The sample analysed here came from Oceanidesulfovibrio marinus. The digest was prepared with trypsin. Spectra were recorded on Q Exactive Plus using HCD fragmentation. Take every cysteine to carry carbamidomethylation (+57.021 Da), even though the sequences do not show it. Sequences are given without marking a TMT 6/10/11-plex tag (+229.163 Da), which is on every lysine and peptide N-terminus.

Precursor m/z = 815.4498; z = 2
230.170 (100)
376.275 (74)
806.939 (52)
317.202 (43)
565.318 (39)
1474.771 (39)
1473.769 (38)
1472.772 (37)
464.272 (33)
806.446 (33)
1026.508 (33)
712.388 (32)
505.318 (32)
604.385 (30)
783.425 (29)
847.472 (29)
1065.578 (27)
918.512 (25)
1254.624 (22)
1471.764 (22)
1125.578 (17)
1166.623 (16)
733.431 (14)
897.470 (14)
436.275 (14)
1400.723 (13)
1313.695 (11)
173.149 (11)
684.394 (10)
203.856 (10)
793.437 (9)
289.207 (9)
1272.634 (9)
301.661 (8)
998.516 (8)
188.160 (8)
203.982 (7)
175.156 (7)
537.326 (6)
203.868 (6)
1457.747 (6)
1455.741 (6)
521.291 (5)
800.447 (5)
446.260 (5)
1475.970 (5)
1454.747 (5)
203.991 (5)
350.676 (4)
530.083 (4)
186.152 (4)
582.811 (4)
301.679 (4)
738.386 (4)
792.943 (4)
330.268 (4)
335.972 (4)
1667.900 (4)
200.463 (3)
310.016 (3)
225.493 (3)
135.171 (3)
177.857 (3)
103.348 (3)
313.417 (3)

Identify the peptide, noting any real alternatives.
SFTFANEVEK
Match confidence: 99%

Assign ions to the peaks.
376.275 y1
505.318 y2
604.385 y3
733.431 y4
847.472 y5
918.512 y6
1065.578 y7
1166.623 y8
1313.695 y9
317.202 b1
464.272 b2
565.318 b3
712.388 b4
783.425 b5
897.470 b6
1026.508 b7
1125.578 b8
1254.624 b9
446.260 b2-H2O
289.207 a1
436.275 a2
537.326 a3
684.394 a4
998.516 a7
806.446 precursor-H2O²⁺
806.939 precursor-NH3²⁺
230.170 whole tag

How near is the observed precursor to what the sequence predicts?
Against the calculated m/z of 815.4481, the error is +2.1 ppm.

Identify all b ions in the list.
b1, b2, b3, b4, b5, b6, b7, b8 and b9.

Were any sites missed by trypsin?
No missed cleavages.

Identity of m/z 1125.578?
m/z 1125.578, ion b8, the first 8 residues (SFTFANEV), charge 1+.